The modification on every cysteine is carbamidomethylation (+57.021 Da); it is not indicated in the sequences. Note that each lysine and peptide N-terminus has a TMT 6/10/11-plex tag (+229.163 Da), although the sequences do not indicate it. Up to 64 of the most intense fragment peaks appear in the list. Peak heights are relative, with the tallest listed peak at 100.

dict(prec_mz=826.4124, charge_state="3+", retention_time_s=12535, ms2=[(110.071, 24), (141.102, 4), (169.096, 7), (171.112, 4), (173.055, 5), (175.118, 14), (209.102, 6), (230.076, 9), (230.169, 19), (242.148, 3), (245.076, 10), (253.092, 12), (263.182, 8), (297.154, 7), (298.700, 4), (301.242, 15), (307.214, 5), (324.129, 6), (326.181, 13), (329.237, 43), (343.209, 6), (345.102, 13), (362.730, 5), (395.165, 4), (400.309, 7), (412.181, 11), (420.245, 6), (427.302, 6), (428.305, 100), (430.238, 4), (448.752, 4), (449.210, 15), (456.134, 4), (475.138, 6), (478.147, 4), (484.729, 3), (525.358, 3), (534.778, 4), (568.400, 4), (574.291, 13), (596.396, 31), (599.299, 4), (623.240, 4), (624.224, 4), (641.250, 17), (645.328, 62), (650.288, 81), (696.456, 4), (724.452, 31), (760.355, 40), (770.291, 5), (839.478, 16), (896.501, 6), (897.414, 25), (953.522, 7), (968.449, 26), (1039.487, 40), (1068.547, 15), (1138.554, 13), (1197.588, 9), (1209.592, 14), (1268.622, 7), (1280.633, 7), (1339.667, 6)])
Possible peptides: {"VVPAQDGGDEAAVAAHDAGSSPAR": "very high, 99%"}
PTMs: only the fixed ones
Molecular formula: C100[13C]4H166N31[15N]O38
Calculated monoisotopic mass: 2476.2145 Da
Matched intensity: 81%
Protein match: PF6 protein (CHLRE_10g434400v5, Q9ATK5)
Location: 2191-2214
Species: Chlamydomonas reinhardtii
Interpreted peaks: 110.071 immonium H | 141.102 int(PA-CO) | 169.096 int(PA) | 171.112 int(AV) | 173.055 int(DG) | 175.118 y1 | 209.102 int(AH) | 230.076 int(DGG) | 230.169 tag ion | 242.148 int(AAV) | 245.076 int(DE) | 253.092 int(HD) | 297.154 int(PAQ) | 301.242 a1 | 324.129 int(AHD) | 326.181 y3-NH3 | 329.237 b1 | 343.209 y3 | 345.102 int(DGGD) | 395.165 int(AAHD) | 400.309 a2 | 412.181 int(PAQD) | 428.305 b2 | 430.238 y4 | 449.210 y9^2 | 484.729 y10^2 | 525.358 b3 | 568.400 a4 | 574.291 y6 | 596.396 b4 | 645.328 y7 | 696.456 a5 | 724.452 b5 | 760.355 y8 | 839.478 b6 | 896.501 b7 | 897.414 y9 | 953.522 b8 | 968.449 y10 | 1039.487 y11 | 1068.547 b9 | 1138.554 y12 | 1197.588 b10 | 1209.592 y13 | 1268.622 b11 | 1280.633 y14 | 1339.667 b12

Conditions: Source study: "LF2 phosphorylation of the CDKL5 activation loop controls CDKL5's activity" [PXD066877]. Sample species: Chlamydomonas reinhardtii. The sample: method: TMT 6-plex, Q Exactive Plus. Protein cleavage by trypsin. The experiment used HCD for fragmentation.